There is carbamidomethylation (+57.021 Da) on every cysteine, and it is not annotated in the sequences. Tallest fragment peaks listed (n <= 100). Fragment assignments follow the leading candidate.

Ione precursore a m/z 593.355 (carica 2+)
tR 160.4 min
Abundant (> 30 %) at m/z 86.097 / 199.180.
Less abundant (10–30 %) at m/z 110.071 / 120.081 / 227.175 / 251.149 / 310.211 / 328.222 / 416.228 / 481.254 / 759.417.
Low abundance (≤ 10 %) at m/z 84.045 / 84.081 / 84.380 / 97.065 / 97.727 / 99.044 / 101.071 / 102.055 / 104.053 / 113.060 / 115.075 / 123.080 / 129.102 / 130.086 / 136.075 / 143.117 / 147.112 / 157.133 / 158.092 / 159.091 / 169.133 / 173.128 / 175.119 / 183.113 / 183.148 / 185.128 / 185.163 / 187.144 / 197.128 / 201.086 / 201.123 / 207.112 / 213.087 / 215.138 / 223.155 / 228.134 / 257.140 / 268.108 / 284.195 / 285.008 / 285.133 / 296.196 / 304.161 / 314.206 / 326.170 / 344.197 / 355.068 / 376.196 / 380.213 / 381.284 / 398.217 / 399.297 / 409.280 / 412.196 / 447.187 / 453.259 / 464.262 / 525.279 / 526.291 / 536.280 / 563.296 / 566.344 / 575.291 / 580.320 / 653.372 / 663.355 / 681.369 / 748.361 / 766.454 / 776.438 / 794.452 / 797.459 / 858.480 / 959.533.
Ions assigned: 416.228 (y3 +HLF), 563.296 (y4 +F), 759.417 (y6 +PV), 380.213 (y6(2+)), 858.480 (y7 +V), 959.533 (y8 +T), 227.175 (b2 +II), 328.222 (b3 +T), 398.217 (y3-18), 310.211 (b3-18), 409.280 (b4-18), 199.180 (a2), 169.133 (int(VP-28)), 173.128 (int(TV-28)), 183.113 (int(TV-18)), 187.144 (int(IT-28)), 197.128 (int(VP)), 201.123 (int(TV)), 215.138 (int(IT)), 223.155 (int(HL-28)), 251.149 (int(HL)), 257.140 (int(FH-28)), 285.133 (int(FH)), 296.196 (int(VPV)), 314.206 (int(ITV)), 344.197 (int(PVF)), 481.254 (int(PVFH)), 86.097 (L/I immonium), 110.071 (H immonium), 120.081 (F immonium)
Best match: IITVPVFHLF (confidence 0.98)
Modifications: none
Chemical formula: C61H92N12O12
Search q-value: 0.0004
Source protein: Dual E2 ubiquitin-conjugating enzyme/E3 ubiquitin-protein ligase BIRC6 (Birc6, O88738)
Protein positions: 3983-3992
Termini: one end was not made by the enzyme
Residues whose order the peaks leave open: P5-V6, H8-F10

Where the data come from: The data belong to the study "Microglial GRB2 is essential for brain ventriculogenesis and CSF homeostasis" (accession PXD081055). The biological source of the sample is Mus musculus. Protease for the digest: trypsin. MS instrument: Q Exactive Plus | fragmentation: HCD.